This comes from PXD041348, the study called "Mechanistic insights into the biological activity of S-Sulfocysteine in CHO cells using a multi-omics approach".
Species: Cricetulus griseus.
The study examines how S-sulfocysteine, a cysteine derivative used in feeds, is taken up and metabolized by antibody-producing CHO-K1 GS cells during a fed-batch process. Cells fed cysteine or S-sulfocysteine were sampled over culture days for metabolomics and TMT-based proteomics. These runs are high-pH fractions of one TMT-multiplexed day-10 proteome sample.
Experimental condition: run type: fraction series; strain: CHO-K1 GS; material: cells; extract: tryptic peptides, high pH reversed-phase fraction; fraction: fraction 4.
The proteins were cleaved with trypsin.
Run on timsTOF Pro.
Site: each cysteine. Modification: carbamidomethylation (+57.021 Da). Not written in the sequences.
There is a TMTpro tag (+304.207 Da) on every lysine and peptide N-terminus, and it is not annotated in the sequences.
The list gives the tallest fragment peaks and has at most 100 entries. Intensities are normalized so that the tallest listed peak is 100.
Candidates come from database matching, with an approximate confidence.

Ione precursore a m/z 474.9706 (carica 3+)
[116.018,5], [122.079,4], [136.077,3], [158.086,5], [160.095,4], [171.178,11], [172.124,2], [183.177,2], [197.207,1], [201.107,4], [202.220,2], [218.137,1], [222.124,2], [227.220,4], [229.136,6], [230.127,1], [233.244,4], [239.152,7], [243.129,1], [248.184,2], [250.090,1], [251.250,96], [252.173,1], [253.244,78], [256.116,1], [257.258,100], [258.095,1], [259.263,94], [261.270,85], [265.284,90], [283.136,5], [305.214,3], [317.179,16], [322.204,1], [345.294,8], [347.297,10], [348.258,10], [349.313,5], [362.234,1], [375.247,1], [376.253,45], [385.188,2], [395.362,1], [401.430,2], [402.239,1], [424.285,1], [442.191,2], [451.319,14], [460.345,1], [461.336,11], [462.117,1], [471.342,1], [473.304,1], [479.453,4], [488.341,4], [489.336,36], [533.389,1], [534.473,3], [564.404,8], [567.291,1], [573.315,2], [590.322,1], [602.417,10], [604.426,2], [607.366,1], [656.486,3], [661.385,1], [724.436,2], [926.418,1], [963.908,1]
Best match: AIIPCIK, tentative; or AILPCIK, tentative
The sequence fits with Ile and with Leu.
Precursor neutral mass: 1421.890 Da
Assignments for the leading candidate:
y1: 451.319
y2: 564.404
y3: 724.436
b1: 376.253
b2: 489.336
b3: 602.417
a1: 348.258
a2: 461.336
whole tag: 305.214